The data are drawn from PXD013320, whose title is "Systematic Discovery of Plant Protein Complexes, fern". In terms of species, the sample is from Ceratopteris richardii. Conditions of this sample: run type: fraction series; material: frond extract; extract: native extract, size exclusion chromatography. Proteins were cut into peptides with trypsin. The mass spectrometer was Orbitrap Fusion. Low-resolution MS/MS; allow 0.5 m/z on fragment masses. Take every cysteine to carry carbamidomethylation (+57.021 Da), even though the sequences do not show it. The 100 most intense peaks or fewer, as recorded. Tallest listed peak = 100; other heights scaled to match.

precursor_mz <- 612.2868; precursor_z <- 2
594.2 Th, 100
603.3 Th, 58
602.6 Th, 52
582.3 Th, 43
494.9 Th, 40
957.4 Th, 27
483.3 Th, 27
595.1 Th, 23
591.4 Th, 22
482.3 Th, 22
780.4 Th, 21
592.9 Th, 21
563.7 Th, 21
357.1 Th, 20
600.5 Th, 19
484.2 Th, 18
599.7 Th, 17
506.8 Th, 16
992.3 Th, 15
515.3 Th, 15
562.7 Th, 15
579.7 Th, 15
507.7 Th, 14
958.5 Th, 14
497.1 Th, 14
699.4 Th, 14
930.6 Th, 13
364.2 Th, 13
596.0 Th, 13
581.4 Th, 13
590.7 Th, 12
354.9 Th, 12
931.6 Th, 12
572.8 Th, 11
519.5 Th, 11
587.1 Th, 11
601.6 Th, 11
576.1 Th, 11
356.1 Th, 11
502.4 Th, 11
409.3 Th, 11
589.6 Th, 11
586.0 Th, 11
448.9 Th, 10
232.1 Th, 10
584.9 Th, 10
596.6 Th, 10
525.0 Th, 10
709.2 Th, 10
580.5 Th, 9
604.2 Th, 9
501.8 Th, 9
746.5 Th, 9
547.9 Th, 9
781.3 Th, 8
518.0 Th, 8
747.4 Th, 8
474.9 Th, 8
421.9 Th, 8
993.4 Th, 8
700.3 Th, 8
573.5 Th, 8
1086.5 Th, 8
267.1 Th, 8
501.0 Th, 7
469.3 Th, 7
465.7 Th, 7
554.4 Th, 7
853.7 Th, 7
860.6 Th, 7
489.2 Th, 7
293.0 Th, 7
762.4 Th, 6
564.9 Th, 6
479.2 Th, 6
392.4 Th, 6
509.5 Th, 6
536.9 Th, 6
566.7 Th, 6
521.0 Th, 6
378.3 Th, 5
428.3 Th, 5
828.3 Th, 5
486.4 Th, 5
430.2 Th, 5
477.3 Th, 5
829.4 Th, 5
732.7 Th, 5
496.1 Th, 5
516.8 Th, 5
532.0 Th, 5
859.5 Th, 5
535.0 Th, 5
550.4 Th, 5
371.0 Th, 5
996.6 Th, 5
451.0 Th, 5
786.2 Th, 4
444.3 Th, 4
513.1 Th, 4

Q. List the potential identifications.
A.
1. HEEELAAPDGR 99%

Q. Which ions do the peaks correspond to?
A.
ion	m/z
y2	232.1
b2	267.1
b3-H2O	378.3
y4	444.3
y5	515.3
b4	525.0
precursor-H2O++	603.3
y7	699.4
y7 13C	700.3
b6	709.2
b7-H2O	762.4
b7	780.4
b7 13C	781.3
y8	828.3
b8-H2O	859.5
y9	957.4
y9 13C	958.5
b9	992.3
b9 13C	993.4
y10	1086.5

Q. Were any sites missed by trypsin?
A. No missed sites.

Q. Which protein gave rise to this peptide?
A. Biotin carboxylase (KP509_34G002700, A0A8T2QHI8), residues 536 to 546.